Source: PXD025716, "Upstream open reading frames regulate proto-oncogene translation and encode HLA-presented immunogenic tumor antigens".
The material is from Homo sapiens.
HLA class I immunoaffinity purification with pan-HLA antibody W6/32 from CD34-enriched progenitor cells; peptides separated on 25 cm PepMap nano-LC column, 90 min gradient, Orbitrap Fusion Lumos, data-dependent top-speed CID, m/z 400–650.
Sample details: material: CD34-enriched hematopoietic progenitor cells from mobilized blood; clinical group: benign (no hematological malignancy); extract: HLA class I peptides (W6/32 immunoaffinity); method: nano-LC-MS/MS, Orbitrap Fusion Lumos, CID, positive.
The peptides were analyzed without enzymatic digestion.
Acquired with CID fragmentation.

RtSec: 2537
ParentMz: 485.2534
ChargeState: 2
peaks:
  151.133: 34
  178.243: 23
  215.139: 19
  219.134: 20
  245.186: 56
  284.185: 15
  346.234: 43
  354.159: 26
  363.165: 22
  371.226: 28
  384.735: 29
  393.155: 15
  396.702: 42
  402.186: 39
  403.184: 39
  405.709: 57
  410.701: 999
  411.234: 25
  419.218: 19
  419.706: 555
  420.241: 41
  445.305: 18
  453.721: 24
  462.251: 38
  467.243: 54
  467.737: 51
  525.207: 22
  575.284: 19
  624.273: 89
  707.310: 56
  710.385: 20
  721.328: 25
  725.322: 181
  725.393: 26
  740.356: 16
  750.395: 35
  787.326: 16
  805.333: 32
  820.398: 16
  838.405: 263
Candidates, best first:
- DHSGQVTIL (near certain, 99%)
Mods: none
Molecular formula: C41H68N12O15
Mass error: -0.5 ppm
Explained intensity: 75%
Bonds covered: 4 of 8
Species: Homo sapiens
Order not fixed by the main ion series: D1-Q5
Assignments: y2 at 245.186, y3 at 346.234, y4 at 445.305, b5 at 525.207, b6 at 624.273, b7 at 725.322, b7++ at 363.165, b8 at 838.405, b8++ at 419.706, b7-H2O at 707.310, b7-H2O++ at 354.159, b8-H2O at 820.398, b8-H2O++ at 410.701, int TI at 215.139